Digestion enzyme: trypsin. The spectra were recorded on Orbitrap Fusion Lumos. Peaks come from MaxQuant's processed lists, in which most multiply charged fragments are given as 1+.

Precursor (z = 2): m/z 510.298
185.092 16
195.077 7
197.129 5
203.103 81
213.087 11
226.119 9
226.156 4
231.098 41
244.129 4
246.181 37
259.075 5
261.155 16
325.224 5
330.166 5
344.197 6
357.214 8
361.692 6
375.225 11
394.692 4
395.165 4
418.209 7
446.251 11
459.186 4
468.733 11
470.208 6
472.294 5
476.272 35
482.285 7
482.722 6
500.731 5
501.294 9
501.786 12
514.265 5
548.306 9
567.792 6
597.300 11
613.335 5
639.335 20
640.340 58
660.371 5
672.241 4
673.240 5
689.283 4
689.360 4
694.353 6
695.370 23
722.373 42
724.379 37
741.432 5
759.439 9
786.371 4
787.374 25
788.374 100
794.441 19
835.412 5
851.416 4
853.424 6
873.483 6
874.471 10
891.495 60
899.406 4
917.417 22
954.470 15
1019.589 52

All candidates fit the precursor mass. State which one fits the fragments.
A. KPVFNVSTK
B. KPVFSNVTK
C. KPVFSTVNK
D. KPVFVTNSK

KPVFSTVNK, choice C. Ion types: b and y; matched: 9 for A, 9 for B, 12 for C and 9 for D.

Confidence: 0.99
Interpreted peaks:
mz,ion
261.155,y2
548.306,y5
695.370,y6
794.441,y7
891.495,y8
446.251,y8^2
226.156,b2
325.224,b3
472.294,b4
660.371,b6
759.439,b7
873.483,b8
244.129,y2-NH3
874.471,y8-NH3
741.432,b7-H2O
501.294,precursor-H2O^2
501.786,precursor-NH3^2
1019.589,precursor
344.197,PVF internal